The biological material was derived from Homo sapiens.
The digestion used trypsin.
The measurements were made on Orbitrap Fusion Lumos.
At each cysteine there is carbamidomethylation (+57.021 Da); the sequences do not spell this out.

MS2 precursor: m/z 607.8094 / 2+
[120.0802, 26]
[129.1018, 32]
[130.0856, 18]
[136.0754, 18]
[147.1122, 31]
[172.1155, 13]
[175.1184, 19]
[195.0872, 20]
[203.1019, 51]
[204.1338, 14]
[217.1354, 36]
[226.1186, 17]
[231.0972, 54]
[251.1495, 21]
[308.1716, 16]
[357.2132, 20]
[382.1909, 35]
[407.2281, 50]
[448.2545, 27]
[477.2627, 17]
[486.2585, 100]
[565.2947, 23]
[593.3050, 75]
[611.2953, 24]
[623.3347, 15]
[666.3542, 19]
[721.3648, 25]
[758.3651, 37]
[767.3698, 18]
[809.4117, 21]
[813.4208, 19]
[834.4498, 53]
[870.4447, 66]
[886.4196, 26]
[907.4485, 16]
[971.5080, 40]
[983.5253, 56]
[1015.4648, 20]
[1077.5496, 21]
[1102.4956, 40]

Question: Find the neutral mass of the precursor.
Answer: From (m/z − 1.00728) × 2 we get 1213.604 Da.

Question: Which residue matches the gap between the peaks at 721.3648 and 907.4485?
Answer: gap=186.0837; residue=tryptophan (W); residue mass=186.0793

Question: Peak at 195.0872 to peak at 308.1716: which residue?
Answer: Observed 113.0844, residue mass 113.0841, matched to leucine or isoleucine (L/I).

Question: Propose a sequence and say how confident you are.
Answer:
1. HGLWICPFGK (confidence 99%)

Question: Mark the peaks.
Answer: y1-H2O at 129.1018 | y1 at 147.1122 | y4 at 448.2545 | immonium F at 120.0802 | y6 at 721.3648 | y9 at 1077.5496 | b2 at 195.0872 | b6 at 767.3698 | y1-NH3 at 130.0856 | b3 at 308.1716 | y7 at 907.4485 | y2 at 204.1338
Probable second peptide in the scan: TELGFTNYIR, charge 2, m/z 607.31; its peaks: y1 at 175.1184 | b2 at 231.0972 | y5 at 666.3542 | y6 at 813.4208 | y7 at 870.4447 | y8 at 983.5253